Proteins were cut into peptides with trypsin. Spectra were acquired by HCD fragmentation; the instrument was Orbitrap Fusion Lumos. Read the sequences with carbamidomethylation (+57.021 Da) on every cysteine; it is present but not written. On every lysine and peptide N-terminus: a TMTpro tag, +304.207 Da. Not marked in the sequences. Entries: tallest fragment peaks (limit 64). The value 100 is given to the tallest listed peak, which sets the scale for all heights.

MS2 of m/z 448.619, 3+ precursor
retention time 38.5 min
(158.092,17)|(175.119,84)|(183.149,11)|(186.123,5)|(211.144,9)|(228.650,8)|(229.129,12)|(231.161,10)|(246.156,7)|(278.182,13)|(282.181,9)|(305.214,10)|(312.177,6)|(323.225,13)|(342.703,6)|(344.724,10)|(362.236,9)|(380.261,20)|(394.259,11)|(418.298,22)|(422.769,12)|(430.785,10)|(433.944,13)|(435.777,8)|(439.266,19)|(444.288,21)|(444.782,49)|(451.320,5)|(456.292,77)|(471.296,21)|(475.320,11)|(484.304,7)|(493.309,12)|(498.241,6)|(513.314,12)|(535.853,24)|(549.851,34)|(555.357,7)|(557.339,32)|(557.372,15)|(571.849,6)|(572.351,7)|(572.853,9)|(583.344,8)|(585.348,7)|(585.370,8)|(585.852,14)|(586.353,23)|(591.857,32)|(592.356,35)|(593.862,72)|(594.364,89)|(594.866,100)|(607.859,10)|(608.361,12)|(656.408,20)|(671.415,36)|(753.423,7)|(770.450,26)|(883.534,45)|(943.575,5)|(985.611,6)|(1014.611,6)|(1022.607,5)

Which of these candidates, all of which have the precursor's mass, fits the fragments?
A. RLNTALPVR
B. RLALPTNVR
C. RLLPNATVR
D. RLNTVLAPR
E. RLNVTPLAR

Best fit: E
b and y ions matched in the spectrum: 10 for A, 6 for B, 5 for C, 12 for D and 16 for E.

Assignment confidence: 0.99
Explained peaks: 175.12 y(1) | 246.16 y(2) | 456.29 y(4) | 228.65 y(4)²⁺ | 557.34 y(5) | 656.41 y(6) | 770.45 y(7) | 883.53 y(8) | 231.16 b(1)²⁺ | 344.72 b(3)²⁺ | 394.26 b(4)²⁺ | 444.78 b(5)²⁺ | 985.61 b(6) | 493.31 b(6)²⁺ | 549.85 b(7)²⁺ | 585.37 b(8)²⁺ | 158.09 y(1)-NH3 | 229.13 y(2)-NH3 | 439.27 y(4)-NH3 | 753.42 y(7)-NH3 | 557.37 b(2)-NH3 | 671.42 b(3)-NH3 | 435.78 b(5)-H2O²⁺ | 484.30 b(6)-H2O²⁺ | 183.15 internal-PL-CO | 211.14 internal-PL | 282.18 internal-PLA | 305.21 intact tag